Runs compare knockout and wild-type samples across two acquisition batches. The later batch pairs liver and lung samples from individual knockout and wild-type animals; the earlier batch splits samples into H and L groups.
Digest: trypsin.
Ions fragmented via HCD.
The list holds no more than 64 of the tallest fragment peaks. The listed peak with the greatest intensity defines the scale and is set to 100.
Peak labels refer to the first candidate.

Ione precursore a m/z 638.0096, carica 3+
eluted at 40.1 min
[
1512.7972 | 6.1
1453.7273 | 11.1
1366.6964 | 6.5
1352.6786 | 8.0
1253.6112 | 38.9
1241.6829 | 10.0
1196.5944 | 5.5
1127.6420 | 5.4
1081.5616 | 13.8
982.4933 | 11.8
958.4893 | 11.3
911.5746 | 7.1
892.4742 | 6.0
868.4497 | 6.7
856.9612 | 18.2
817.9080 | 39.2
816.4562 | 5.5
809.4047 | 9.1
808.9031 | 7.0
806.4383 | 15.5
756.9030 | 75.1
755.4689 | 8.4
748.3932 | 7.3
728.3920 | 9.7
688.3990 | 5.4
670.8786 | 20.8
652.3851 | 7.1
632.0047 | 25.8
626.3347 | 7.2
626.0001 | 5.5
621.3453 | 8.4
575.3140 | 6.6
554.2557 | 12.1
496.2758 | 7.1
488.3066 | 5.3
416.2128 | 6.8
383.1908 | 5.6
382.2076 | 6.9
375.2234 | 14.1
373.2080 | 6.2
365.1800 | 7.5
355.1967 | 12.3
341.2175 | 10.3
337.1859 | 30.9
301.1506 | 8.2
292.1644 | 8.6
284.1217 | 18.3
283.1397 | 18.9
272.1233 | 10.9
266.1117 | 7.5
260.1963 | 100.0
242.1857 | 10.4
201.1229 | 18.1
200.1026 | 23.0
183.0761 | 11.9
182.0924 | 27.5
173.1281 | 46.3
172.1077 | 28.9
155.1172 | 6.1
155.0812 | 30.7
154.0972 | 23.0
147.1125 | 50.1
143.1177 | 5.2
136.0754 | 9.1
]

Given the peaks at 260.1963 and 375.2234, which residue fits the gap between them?
Observed 115.0271, residue mass 115.0269, matched to aspartate (D).

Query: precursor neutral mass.
Neutral mass: 1911.007 Da; formula: (m/z − 1.00728) × 3.

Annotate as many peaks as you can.
147.1125 -> y1 +K | 260.1963 -> y2 +L | 375.2234 -> y3 +D | 488.3066 -> y4 +L | 755.4689 -> y7 +PGL | 1127.6420 -> y10 +TDR | 1241.6829 -> y11 +N | 621.3453 -> y11++ | 670.8786 -> y12++ +V | 728.3920 -> y13++ +D | 1512.7972 -> y14 +G | 756.9030 -> y14++ | 806.4383 -> y15++ +V | 856.9612 -> y16++ +T | 892.4742 -> y17++ +A | 200.1026 -> b2 +QA | 301.1506 -> b3 +T | 242.1857 -> y2-H2O | 748.3932 -> y14-NH3++ | 182.0924 -> b2-H2O | 183.0761 -> b2-NH3 | 283.1397 -> b3-H2O | 284.1217 -> b3-NH3 | 382.2076 -> b4-H2O | 383.1908 -> b4-NH3 | 554.2557 -> b6-H2O | 817.9080 -> b16-H2O++ | 172.1077 -> a2 | 632.0047 -> precursor-H2O+++ | 155.0812 -> internal PG | 173.1281 -> internal TV-CO | 201.1229 -> internal TV | 272.1233 -> internal VGD | 496.2758 -> internal PGLLD

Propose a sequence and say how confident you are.
QATVGDVNTDRPGLLDLK, 99%